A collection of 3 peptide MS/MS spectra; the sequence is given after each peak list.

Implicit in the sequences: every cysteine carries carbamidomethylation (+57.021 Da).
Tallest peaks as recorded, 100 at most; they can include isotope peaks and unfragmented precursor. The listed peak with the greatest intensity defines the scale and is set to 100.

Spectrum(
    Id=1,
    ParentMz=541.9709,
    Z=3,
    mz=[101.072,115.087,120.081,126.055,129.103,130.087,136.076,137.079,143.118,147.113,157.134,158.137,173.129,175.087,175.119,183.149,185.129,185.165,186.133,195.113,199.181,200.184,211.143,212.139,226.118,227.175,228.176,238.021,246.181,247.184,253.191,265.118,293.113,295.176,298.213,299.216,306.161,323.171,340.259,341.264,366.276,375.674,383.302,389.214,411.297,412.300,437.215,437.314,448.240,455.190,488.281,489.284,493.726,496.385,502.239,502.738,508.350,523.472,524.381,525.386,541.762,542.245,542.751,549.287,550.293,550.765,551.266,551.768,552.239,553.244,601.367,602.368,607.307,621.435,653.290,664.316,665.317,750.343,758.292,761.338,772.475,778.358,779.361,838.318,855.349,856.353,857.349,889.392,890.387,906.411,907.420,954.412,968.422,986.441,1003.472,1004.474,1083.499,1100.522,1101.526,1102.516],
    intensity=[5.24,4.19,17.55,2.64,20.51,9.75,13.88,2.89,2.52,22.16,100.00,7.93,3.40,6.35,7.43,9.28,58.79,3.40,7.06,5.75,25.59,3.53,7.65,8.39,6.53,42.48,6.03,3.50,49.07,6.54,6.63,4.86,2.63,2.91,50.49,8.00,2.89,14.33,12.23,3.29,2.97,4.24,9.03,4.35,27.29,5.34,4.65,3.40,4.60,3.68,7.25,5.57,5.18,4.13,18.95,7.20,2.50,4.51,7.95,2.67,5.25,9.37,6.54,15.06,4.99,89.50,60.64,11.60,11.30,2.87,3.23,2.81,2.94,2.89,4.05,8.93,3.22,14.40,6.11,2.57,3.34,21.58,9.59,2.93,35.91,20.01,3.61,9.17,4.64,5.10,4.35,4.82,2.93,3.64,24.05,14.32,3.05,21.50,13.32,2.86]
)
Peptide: AILLLPPQNDTSDVK
Assignment confidence: firm, 99%
Peak labels:
147.11,y(1)
246.18,y(2)
448.24,y(4)
549.29,y(5)
664.32,y(6)
778.36,y(7)
906.41,y(8)
1003.47,y(9)
502.24,y(9)++
1100.52,y(10)
550.77,y(10)++
607.31,y(11)++
185.13,b(2)
298.21,b(3)
411.30,b(4)
524.38,b(5)
621.44,b(6)
129.10,y(1)-H2O
130.09,y(1)-NH3
761.34,y(7)-NH3
889.39,y(8)-NH3
986.44,y(9)-NH3
493.73,y(9)-NH3++
1083.50,y(10)-NH3
157.13,a(2)
383.30,a(4)
496.39,a(5)
183.15,int. LP-CO
195.11,int. PP
199.18,int. IL-CO
211.14,int. LP
226.12,int. PQ
227.18,int. IL
323.17,int. PPQ
340.26,int. ILL
437.22,int. PPQN
437.31,int. LLLP
455.19,int. PQND
552.24,int. PPQND
653.29,int. PPQNDT
101.07,imm(Q)
158.14,a(2) isotope
186.13,b(2) isotope
200.18,int. IL-CO isotope
228.18,int. IL isotope
247.18,y(2) isotope
299.22,b(3) isotope
341.26,int. ILL isotope
412.30,b(4) isotope
502.74,y(9)++ isotope
525.39,b(5) isotope
550.29,y(5) isotope
551.27,y(10)++ isotope
551.77,y(10)++ 2nd isotope
553.24,int. PPQND isotope
665.32,y(6) isotope
779.36,y(7) isotope
907.42,y(8) isotope
1004.47,y(9) isotope
1101.53,y(10) isotope

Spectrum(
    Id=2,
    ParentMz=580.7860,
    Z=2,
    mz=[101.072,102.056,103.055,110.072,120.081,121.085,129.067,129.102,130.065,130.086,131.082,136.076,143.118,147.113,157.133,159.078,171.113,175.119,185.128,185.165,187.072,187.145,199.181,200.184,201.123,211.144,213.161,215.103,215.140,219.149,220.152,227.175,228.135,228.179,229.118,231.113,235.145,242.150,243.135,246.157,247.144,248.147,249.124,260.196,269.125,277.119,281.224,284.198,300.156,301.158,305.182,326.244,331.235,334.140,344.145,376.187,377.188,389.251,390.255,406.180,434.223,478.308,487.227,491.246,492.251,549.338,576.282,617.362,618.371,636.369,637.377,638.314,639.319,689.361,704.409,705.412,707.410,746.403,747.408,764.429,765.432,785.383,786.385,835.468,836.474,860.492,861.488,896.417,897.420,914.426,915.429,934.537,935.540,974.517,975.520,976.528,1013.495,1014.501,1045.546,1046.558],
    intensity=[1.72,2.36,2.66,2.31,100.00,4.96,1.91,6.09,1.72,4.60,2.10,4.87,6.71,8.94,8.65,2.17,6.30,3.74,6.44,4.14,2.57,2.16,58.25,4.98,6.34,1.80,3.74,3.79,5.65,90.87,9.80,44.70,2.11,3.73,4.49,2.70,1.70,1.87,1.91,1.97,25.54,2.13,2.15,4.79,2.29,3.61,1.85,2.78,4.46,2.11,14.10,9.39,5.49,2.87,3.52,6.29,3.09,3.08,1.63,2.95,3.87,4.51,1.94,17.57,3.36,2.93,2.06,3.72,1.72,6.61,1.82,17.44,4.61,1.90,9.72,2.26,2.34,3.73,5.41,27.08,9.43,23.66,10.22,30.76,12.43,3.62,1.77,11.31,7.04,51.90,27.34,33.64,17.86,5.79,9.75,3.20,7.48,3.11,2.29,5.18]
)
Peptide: FVEFFGEGTK
Assignment confidence: firm, 99%
Peak labels:
147.11,y(1)
305.18,y(3)
434.22,y(4)
491.25,y(5)
638.31,y(6)
785.38,y(7)
914.43,y(8)
1013.50,y(9)
247.14,b(2)
376.19,b(3)
129.10,y(1)-H2O
130.09,y(1)-NH3
896.42,y(8)-H2O
219.15,a(2)
131.08,int. GT-CO
159.08,int. GT
187.07,int. GE
201.12,int. VE-CO
229.12,int. VE
249.12,int. EF-CO
277.12,int. EF
334.14,int. FGE
102.06,imm(E)
120.08,imm(F)
121.09,imm(F) isotope
220.15,a(2) isotope
248.15,b(2) isotope
377.19,b(3) isotope
492.25,y(5) isotope
639.32,y(6) isotope
786.39,y(7) isotope
897.42,y(8)-H2O isotope
915.43,y(8) isotope
1014.50,y(9) isotope

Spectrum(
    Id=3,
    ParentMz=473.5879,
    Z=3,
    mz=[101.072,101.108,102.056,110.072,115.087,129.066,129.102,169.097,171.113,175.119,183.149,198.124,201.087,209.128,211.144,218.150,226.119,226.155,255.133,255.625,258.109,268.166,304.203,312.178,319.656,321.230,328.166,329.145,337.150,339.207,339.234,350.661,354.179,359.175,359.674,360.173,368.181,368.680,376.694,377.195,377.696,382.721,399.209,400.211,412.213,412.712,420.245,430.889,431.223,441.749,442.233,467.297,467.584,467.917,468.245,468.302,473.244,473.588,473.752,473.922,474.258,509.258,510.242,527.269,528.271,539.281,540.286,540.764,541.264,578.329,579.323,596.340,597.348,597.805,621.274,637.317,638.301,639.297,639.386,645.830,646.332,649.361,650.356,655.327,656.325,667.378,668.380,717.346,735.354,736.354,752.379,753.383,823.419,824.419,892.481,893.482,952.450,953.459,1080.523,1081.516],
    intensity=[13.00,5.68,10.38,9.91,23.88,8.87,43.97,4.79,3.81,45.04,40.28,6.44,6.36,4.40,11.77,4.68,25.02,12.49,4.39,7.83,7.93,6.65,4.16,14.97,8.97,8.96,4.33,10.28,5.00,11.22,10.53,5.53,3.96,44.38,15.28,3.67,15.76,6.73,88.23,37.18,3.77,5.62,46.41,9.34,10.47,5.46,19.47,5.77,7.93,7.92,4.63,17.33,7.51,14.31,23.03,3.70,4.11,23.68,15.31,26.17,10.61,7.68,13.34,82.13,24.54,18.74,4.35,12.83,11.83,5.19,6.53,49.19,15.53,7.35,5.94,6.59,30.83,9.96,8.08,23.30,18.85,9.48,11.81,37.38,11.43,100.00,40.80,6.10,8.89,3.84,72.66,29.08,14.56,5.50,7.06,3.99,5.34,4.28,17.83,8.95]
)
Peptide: KPIGAEAPQQSHR
Assignment confidence: firm, 99%
Peak labels:
175.12,y(1)
312.18,y(2)
399.21,y(3)
527.27,y(4)
655.33,y(5)
328.17,y(5)++
752.38,y(6)
376.69,y(6)++
823.42,y(7)
412.21,y(7)++
952.45,y(8)
1080.52,y(10)
540.76,y(10)++
645.83,y(12)++
430.89,y(12)+++
226.16,b(2)
339.23,b(3)
467.30,b(5)
596.34,b(6)
667.38,b(7)
382.72,b(8)++
892.48,b(9)
509.26,y(4)-H2O
510.24,y(4)-NH3
255.13,y(4)-H2O++
255.63,y(4)-NH3++
637.32,y(5)-H2O
638.30,y(5)-NH3
319.66,y(5)-NH3++
735.35,y(6)-NH3
368.18,y(6)-NH3++
209.13,b(2)-NH3
321.23,b(3)-H2O
578.33,b(6)-H2O
649.36,b(7)-H2O
650.36,b(7)-NH3
101.11,a(1)
639.39,a(7)
467.58,prec-H2O+++
467.92,prec-NH3+++
473.59,prec+++
129.07,int. GA
169.10,int. AP
171.11,int. IG
183.15,int. PI-CO
198.12,int. PQ-CO
201.09,int. AE
211.14,int. PI
226.12,int. PQ
258.11,int. GAE
268.17,int. PIG
329.15,int. GAEA
354.18,int. PQQ
468.25,int. PIGAE
539.28,int. PIGAEA
101.07,imm(Q)
102.06,imm(E)
110.07,imm(H)
368.68,y(6)-NH3++ isotope
377.20,y(6)++ isotope
377.70,y(6)++ 2nd isotope
400.21,y(3) isotope
412.71,y(7)++ isotope
431.22,y(12)+++ isotope
473.92,prec+++ isotope
474.26,prec+++ 2nd isotope
528.27,y(4) isotope
540.29,int. PIGAEA isotope
541.26,y(10)++ isotope
597.35,b(6) isotope
646.33,y(12)++ isotope
656.33,y(5) isotope
668.38,b(7) isotope
736.35,y(6)-NH3 isotope
753.38,y(6) isotope
824.42,y(7) isotope
893.48,b(9) isotope
953.46,y(8) isotope

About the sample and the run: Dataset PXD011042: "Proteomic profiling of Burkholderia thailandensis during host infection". Organisms in this study: Homo sapiens and Burkholderia thailandensis. The study applies BONCAT labelling (azidonorleucine incorporated through an engineered methionyl-tRNA synthetase, then biotin click chemistry and streptavidin enrichment) to Burkholderia thailandensis. It profiles the bacterial proteome during infection of A549 human lung epithelial cells and compares it with bacterial monoculture in LB. Input lysates and enriched eluates were analysed, with three biological replicates per condition for the quantitative comparison. The protease used was trypsin. Which instrument? Q Exactive.